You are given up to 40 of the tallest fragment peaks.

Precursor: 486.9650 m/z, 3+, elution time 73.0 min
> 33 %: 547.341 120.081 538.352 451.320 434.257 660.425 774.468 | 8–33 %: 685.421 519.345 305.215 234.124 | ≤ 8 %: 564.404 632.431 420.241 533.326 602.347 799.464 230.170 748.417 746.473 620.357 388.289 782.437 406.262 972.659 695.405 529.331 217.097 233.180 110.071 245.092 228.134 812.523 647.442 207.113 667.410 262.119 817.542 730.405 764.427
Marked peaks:
m/z 451.320: y1 +K(tmtpro)
m/z 538.352: y2 +S
m/z 685.421: y3 +F
m/z 799.464: y4 +N
m/z 434.257: b1 +(tmtpro)-E
m/z 547.341: b2 +L
m/z 660.425: b3 +I
m/z 774.468: b4 +N
m/z 667.410: y3-H2O
m/z 782.437: y4-NH3
m/z 529.331: b2-H2O
m/z 406.262: a1
m/z 519.345: a2
m/z 632.431: a3
m/z 746.473: a4
m/z 228.134: IN internal
m/z 234.124: NF-CO internal
m/z 262.119: NF internal
m/z 120.081: F immonium
m/z 305.215: cleaved tag
Assignment: (tmtpro)-ELINFSK(tmtpro) (99%)
Calculated mass: 1457.8739 Da
Matched intensity: 86%
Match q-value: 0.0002
Protein: Son of sevenless homolog 1 (Drosophila) (Sos1, A6H9Q3)
Position in protein: 954-960
Order not fixed by the main ion series: none

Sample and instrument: Source species: Rattus norvegicus. Recorded for this sample: material: hippocampus; time: young adult (8 weeks old at start); tmt mix: ethanol gavage and water gavage rats; fraction: 11. The proteins had been digested by trypsin. Which instrument? Q Exactive HF.